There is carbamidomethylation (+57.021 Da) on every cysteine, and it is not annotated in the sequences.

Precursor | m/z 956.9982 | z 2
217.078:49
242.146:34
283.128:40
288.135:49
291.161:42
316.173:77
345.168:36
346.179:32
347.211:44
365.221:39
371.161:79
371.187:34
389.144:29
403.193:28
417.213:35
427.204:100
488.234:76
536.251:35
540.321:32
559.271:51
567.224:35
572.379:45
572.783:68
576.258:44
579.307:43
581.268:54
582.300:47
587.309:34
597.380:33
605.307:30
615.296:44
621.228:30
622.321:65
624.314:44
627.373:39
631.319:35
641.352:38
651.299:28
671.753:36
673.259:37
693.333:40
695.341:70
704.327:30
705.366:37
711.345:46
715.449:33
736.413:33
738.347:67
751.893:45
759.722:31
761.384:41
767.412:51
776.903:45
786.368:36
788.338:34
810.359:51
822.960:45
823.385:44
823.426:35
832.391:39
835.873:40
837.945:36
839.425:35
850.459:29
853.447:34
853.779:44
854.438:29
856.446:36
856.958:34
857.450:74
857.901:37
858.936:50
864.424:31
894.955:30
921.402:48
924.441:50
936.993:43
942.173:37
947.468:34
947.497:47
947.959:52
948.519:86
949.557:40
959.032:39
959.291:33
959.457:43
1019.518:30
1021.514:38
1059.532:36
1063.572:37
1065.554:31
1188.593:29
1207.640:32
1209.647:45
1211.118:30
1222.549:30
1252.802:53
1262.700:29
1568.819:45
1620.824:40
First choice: TTWVYSINNVLMSLSGK, 55%; or DAASPRYIFTMLSTLAR, 10%
Measured neutral mass: 1911.982 Da
Annotation (first sequence):
- y_9+, 948.519
- b_6+, 738.347
- y_6+, 622.321
- y_3+, 291.161
- b_8-H2O+, 947.468
- y_6-NH3+, 605.307
- y_12+, 1262.700

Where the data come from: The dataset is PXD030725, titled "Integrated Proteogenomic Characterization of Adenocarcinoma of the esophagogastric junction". The material is from Homo sapiens. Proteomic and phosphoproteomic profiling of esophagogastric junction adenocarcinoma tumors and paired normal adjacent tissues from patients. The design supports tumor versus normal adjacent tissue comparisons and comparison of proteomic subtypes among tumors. Recorded for this sample: material: esophagogastric junction tissue. Cleaved with trypsin. Spectrometer: autoflex.